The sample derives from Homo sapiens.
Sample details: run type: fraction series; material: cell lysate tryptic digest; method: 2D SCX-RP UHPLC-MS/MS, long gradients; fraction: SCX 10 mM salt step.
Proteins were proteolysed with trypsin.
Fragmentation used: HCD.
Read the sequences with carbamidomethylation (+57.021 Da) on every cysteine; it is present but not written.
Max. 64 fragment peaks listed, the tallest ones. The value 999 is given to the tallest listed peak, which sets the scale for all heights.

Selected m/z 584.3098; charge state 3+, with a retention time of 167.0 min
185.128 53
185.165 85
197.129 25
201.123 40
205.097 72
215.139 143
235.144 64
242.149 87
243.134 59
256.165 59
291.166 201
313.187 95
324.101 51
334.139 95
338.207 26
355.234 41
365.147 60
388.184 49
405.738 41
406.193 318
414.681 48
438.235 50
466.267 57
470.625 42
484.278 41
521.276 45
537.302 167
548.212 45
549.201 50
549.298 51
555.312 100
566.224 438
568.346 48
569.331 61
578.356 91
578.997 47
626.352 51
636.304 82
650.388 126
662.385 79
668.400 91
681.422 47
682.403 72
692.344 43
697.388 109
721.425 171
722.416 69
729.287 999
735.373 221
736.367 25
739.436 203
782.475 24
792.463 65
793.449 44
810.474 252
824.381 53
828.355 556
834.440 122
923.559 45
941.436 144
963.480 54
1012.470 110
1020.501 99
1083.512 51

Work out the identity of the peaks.
185.128 (AL internal) | 215.139 (a2) | 242.149 (LQ internal) | 243.134 (b2) | 256.165 (ALA internal) | 291.166 (y3) | 313.187 (LQA internal) | 324.101 (YC internal) | 338.207 (b3-H2O) | 355.234 (ILQ internal) | 365.147 (y6(2+)) | 388.184 (y4-H2O) | 406.193 (y4) | 414.681 (y7(2+)) | 466.267 (b4-H2O) | 484.278 (b4) | 537.302 (b5-H2O) | 548.212 (y5-H2O) | 549.201 (y5-NH3) | 555.312 (b5) | 566.224 (y5) | 650.388 (b6-H2O) | 668.400 (b6) | 721.425 (b7-H2O) | 722.416 (b7-NH3) | 729.287 (y6) | 739.436 (b7) | 782.475 (a8) | 792.463 (b8-H2O) | 793.449 (b8-NH3) | 810.474 (b8) | 828.355 (y7) | 923.559 (b9) | 941.436 (y8) | 1012.470 (y9) | 1083.512 (y10)

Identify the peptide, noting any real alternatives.
EILQALAALVYCN[Deamidated]GSK
Probability correct: 0.99
Close rivals: none found